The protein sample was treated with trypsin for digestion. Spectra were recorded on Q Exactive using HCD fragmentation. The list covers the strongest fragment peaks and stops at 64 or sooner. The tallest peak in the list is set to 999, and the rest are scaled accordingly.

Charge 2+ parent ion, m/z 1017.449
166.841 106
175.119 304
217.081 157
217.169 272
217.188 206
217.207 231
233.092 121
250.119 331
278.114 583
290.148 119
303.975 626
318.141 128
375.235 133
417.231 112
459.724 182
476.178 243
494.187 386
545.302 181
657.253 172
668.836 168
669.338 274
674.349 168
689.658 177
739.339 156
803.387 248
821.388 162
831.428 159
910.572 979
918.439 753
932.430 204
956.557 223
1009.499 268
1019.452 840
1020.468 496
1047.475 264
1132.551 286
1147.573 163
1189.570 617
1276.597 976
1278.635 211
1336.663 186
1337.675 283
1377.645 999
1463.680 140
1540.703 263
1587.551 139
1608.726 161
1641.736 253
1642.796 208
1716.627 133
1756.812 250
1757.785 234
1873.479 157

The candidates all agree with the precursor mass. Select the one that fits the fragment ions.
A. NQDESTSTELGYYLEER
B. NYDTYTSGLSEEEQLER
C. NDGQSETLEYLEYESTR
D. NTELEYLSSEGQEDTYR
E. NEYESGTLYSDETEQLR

B

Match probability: 0.99
Assignments: 175.12 y1+; 545.30 y4+; 674.35 y5+; 803.39 y6+; 932.43 y7+; 1019.45 y8+; 1132.55 y9+; 1189.57 y10+; 1276.60 y11+; 1377.65 y12+; 1540.70 y13+; 1641.74 y14+; 821.39 y14++; 1756.81 y15+; 278.11 b2+; 494.19 b4+; 657.25 b5+; 476.18 b4-H2O+; 250.12 a2+; 217.08 int DT